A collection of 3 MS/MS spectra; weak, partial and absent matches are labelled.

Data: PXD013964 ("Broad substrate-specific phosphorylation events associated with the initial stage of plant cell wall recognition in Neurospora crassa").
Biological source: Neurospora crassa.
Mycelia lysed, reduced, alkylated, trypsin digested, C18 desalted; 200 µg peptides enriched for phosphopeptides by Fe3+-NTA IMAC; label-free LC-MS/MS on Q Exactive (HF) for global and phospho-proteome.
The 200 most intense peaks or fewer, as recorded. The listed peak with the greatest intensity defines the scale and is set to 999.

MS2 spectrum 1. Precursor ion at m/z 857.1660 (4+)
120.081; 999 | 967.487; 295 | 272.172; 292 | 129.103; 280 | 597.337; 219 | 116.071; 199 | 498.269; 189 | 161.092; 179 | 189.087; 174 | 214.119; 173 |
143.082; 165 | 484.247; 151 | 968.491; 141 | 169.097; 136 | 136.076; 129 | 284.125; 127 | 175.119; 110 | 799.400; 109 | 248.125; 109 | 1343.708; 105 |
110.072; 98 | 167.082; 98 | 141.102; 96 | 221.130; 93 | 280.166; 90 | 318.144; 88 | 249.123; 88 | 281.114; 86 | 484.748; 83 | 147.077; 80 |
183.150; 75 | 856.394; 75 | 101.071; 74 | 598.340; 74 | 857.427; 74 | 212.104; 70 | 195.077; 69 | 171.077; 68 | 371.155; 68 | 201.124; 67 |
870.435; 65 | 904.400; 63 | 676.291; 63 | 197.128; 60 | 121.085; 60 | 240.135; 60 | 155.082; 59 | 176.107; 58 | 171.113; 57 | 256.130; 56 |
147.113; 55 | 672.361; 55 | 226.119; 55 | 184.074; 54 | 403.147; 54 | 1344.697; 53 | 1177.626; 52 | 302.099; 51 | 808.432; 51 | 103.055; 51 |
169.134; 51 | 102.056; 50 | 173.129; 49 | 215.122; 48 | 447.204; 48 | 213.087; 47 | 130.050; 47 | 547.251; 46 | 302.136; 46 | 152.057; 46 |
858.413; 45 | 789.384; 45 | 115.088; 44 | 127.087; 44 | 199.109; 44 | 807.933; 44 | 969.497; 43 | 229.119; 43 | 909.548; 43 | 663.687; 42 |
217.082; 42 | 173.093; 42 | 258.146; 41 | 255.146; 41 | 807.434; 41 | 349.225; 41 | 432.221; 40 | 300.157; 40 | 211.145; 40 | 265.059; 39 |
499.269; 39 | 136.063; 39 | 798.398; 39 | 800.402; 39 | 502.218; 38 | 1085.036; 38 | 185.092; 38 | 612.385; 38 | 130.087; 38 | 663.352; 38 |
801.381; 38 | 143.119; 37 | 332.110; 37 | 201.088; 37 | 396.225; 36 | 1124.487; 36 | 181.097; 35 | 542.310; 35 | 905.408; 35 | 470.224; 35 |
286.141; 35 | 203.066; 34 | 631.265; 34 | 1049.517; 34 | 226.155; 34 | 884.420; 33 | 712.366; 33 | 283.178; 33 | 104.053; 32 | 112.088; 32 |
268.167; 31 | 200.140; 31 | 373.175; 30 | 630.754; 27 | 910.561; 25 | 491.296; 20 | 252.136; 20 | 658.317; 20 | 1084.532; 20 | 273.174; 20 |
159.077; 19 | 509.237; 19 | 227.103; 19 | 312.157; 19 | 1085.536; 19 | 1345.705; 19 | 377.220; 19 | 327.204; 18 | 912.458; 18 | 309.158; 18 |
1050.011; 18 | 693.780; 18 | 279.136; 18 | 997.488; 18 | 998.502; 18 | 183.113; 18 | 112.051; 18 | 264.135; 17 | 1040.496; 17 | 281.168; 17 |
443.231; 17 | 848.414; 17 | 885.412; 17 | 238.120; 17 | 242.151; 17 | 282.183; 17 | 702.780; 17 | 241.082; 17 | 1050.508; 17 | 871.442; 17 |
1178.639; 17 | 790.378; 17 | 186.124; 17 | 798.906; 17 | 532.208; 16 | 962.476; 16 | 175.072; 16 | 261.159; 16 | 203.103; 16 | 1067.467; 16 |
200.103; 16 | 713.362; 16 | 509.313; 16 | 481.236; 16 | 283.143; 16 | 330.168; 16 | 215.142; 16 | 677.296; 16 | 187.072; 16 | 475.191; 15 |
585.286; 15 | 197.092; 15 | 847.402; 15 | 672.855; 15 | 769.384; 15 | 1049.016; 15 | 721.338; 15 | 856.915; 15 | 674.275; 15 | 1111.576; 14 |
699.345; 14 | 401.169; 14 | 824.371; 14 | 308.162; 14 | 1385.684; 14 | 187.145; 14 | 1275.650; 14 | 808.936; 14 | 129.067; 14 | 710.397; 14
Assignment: no reliable match

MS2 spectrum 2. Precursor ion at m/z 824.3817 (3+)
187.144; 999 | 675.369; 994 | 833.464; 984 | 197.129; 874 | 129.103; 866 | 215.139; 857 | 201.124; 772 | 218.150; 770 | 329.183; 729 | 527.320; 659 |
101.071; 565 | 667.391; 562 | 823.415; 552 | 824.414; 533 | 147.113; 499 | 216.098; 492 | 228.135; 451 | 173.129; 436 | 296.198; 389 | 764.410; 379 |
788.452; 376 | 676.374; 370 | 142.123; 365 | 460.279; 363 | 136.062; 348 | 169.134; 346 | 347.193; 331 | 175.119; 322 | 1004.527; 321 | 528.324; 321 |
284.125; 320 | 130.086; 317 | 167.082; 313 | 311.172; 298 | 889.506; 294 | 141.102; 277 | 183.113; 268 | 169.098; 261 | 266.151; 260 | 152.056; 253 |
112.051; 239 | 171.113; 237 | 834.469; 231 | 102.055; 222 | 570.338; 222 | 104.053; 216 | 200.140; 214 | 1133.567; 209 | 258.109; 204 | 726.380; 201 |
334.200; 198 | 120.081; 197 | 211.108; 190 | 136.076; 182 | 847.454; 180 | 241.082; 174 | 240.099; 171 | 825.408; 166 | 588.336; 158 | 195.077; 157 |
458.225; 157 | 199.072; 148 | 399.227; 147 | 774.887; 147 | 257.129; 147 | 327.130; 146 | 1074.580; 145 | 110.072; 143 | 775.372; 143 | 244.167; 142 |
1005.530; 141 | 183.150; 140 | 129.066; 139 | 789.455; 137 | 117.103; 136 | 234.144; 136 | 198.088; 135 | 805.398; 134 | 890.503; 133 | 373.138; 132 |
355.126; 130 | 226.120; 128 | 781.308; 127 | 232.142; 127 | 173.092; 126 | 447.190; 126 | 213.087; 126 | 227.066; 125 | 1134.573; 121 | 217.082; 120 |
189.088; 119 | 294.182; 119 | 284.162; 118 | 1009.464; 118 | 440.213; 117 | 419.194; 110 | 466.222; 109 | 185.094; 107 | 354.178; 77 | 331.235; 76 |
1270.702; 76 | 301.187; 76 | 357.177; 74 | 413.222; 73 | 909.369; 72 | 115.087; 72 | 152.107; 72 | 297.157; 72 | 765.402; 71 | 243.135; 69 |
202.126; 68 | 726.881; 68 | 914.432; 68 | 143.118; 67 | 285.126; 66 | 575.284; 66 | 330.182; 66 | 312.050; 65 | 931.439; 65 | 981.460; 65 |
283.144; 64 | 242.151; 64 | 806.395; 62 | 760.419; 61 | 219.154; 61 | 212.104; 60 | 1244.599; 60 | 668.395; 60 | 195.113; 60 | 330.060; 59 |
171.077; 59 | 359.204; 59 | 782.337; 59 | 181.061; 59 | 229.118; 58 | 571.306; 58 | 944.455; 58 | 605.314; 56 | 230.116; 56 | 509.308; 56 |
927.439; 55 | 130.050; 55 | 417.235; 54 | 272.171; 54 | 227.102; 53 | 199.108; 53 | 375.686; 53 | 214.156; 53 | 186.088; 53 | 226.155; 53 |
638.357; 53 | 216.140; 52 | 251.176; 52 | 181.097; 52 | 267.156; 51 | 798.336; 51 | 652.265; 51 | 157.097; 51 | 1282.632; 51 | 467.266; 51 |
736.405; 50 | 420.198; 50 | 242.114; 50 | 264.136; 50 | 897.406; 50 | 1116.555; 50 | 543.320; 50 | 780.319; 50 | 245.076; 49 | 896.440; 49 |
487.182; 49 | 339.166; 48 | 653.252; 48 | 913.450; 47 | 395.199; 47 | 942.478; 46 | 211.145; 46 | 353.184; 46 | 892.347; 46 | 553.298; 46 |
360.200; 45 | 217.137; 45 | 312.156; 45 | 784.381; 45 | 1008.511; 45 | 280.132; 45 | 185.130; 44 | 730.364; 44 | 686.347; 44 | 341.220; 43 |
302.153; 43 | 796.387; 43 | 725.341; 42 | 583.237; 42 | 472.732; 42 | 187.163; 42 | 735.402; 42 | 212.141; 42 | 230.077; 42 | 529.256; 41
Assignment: unassigned

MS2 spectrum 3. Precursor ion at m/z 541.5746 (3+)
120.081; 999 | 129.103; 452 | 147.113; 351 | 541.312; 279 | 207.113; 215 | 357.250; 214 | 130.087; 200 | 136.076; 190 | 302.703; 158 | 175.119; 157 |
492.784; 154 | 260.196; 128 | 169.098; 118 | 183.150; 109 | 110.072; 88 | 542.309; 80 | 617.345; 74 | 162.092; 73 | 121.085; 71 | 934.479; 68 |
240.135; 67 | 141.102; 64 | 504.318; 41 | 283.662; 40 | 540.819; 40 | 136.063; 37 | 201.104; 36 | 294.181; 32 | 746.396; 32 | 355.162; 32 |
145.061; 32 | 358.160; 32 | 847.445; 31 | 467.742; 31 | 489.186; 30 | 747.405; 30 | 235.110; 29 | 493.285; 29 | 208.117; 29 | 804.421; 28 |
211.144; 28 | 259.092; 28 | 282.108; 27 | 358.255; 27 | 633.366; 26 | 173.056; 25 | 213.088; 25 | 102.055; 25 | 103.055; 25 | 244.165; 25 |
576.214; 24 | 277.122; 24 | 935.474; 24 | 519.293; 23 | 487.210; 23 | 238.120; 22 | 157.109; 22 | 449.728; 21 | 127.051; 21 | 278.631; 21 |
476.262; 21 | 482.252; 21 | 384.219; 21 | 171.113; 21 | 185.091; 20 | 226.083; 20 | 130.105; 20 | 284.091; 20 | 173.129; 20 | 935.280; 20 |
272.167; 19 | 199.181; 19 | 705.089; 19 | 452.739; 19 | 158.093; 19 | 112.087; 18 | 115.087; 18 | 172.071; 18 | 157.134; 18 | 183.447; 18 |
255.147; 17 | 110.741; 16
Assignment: DGYKSS(ph)TGNEFPIK (low); DGYKS(ph)STGNEFPIK (very low); DGYKSST(ph)GNEFPIK (very low)
These differ only in where the modification sits.
Labelled peaks for the first candidate:
147.113 → y1 +K
260.196 → y2 +I
357.250 → y3 +P
504.318 → y4 +F
633.366 → y5 +E
804.421 → y7 +GN
173.056 → b2 +DG
129.103 → y1-H2O
130.087 → y1-NH3
145.061 → a2
172.071 → int. GN
183.150 → int. PI-CO
211.144 → int. PI
277.122 → int. EF
102.055 → imm E
120.081 → imm F
136.076 → imm Y
121.085 → imm F 13C
130.105 → y1-H2O 13C
358.255 → y3 13C